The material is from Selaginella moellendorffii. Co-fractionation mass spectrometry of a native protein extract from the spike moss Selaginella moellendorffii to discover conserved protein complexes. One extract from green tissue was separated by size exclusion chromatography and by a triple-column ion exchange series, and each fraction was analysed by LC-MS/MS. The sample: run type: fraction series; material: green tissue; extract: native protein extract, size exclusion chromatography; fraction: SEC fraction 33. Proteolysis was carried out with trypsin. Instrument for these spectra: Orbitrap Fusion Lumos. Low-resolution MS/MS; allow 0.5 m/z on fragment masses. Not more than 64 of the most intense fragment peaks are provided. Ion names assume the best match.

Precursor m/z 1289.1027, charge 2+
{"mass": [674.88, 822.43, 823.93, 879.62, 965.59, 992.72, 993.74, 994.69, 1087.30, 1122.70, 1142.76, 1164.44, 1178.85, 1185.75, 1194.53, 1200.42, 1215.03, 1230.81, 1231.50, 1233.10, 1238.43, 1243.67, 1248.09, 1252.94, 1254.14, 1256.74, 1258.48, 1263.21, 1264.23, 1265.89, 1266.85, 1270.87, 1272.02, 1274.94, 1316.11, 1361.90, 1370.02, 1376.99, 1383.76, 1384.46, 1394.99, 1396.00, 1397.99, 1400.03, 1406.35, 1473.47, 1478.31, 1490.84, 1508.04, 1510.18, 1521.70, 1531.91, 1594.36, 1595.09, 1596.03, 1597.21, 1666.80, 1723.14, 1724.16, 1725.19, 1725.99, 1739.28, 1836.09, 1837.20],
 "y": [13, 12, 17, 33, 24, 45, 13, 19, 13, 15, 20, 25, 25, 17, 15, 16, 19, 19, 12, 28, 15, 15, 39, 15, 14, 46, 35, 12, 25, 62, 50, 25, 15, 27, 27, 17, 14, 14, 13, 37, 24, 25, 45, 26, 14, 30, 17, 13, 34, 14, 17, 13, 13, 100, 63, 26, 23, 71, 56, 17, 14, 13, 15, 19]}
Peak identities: [(822.43, "y(6)"), (879.62, "y(7)"), (965.59, "b(10)-H2O"), (992.72, "y(8)"), (993.74, "y(8) M+1"), (1178.85, "y(10)"), (1265.89, "y(11)"), (1266.85, "y(11) M+1"), (1376.99, "y(12)-H2O"), (1394.99, "y(12)"), (1396.00, "y(12) M+1"), (1400.03, "b(14)"), (1508.04, "y(13)"), (1595.09, "y(14)"), (1596.03, "y(14) M+1"), (1723.14, "y(16)"), (1724.16, "y(16) M+1"), (1836.09, "y(17)"), (1837.20, "y(17) M+1")]
Proposed peptides:
1. YASFDSALGASIESGELGFEELER 90%
Formula: C113H169N27O42; Calculated monoisotopic mass: 2576.1918 Da; Precursor mass error: -0.4 ppm; Share of listed intensity explained: 44%; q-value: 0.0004; Source protein: Xylose isomerase (SELMODRAFT_229601, D8T6N5); Position in protein: 427-450; Taxon: Selaginella moellendorffii; Stretches of unproven order: Y1-A7, G9-A10, G15-E16, F19-R24